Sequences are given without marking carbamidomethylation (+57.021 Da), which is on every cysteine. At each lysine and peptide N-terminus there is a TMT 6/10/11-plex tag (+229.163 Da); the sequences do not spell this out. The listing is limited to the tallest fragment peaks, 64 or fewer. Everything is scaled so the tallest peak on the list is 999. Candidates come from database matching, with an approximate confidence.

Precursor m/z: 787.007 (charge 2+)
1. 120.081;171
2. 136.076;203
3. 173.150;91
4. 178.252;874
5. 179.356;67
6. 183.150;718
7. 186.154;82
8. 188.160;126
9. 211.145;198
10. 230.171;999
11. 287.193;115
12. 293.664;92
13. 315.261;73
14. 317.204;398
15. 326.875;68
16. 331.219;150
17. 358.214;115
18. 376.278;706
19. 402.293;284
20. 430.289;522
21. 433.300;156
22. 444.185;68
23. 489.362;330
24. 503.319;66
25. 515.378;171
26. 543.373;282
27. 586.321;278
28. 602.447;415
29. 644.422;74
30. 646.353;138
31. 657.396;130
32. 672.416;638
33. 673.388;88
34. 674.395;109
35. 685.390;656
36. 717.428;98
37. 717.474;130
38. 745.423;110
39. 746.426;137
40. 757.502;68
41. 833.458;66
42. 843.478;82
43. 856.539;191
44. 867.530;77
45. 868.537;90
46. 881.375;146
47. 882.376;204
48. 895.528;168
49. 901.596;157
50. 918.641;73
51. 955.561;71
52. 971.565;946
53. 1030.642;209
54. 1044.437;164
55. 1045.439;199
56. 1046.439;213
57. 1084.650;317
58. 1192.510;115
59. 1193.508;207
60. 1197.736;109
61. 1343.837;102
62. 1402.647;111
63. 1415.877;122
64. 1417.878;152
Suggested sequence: SLIELADIIK
Conf.: secure, 99%
Modified residues: only the fixed ones; Calculated mass: 1571.9904 Da; Source protein: Diguanylate phosphodiesterase (Dhaf_3594, B8FQS4); Position in protein: 126-135; Protein's organism: Desulfitobacterium hafniense
Matched peaks:
intact tag	230.171
b7	971.565
y1	376.278
b4	672.416
b2	430.289
y3	602.447
b1	317.204
y2	489.362
b8	1084.650
a2	402.293
b3	543.373
y7	1030.642
b6	856.539
a3	515.378
y6	901.596
y4	717.474
b9	1197.736
a4	644.422

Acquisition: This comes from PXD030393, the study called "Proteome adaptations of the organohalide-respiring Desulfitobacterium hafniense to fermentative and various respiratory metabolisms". Taxonomy: Desulfitobacterium hafniense DCB-2. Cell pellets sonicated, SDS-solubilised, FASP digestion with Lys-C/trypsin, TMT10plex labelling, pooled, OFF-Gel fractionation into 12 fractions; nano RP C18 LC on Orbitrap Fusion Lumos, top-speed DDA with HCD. The protease used was trypsin. These are HCD spectra acquired on Orbitrap Fusion Lumos.